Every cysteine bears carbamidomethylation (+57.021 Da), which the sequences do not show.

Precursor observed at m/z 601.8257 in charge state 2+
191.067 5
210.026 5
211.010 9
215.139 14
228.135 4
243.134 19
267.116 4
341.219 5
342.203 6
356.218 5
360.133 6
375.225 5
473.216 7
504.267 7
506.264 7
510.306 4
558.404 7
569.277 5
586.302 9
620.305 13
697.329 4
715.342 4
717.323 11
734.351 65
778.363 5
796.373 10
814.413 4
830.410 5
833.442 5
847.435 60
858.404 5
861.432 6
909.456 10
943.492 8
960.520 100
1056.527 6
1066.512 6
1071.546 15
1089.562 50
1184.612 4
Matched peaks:
375.225 y3+
506.264 y4+
620.305 y5+
734.351 y6+
847.435 y7+
960.520 y8+
1089.562 y9+
243.134 b2+
356.218 b3+
717.323 y6-NH3+
830.410 y7-NH3+
943.492 y8-NH3+
1071.546 y9-H2O+
215.139 a2+
228.135 int. IN
341.219 int. LIN
360.133 int. NNM
473.216 int. INNM
Suggested sequence: IQ[+0.9840]LINNMLDK
Confidence: high
Calculated monoisotopic mass: 1201.6377 Da
Mass error: -0.7 ppm
Bond coverage: 7 of 9
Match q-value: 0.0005
Source protein: Phosphoglycerate kinase 1 (PGK1, P00558)
Location: 221-230
Organism: Homo sapiens
Order not shown by the fragments: L8-K10

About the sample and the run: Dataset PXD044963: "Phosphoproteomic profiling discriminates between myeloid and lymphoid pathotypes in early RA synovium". The specimen is from Homo sapiens. Sample details: material: synovial tissue biopsy; clinical group: rheumatoid arthritis, lymphoid pathotype; treatment: none (treatment-naive); extract: total proteome. The enzyme used for digestion was trypsin. The experiment used Q Exactive as its mass spectrometer.